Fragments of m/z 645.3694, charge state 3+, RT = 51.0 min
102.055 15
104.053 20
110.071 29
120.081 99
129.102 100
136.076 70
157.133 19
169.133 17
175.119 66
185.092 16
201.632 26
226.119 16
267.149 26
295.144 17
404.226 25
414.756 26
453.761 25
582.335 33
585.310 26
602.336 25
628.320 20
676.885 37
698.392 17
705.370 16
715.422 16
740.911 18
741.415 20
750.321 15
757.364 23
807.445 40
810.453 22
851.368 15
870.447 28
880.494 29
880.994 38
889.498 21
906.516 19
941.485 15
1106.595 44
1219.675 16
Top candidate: [Acetyl]-AALRQPQVAELLAEARR 99%
Elemental formula: C83H144N28O25; Share of listed intensity explained: 53%; Backbone bonds with an ion: 10 of 16; Source protein: Galactokinase (GALK1, P51570); Taxon: Homo sapiens; Measured neutral mass: 1933.086 Da; Stretches of unproven order: A1-A2, L3-R4, P6-Q7, A9-E10, A13-E14, A15-R16
Fragment matches:
175.119	y1
201.632	y3++
602.336	y5
715.422	y6
414.756	y7++
676.885	y12++
740.911	y13++
185.092	b2
582.335	b5
807.445	b7
404.226	b7++
906.516	b8
453.761	b8++
1106.595	b10
1219.675	b11
880.494	b16++
585.310	y5-NH3
698.392	y6-NH3
810.453	y14-NH3++
226.119	internal QP
102.055	imm. E
741.415	y13++ isotope
880.994	b16++ isotope

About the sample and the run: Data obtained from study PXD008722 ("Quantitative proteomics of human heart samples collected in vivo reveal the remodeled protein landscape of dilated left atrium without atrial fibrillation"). Sample source (organism): Homo sapiens. For digestion, trypsin was used. Acquisition details: instrument Q Exactive, fragmentation HCD.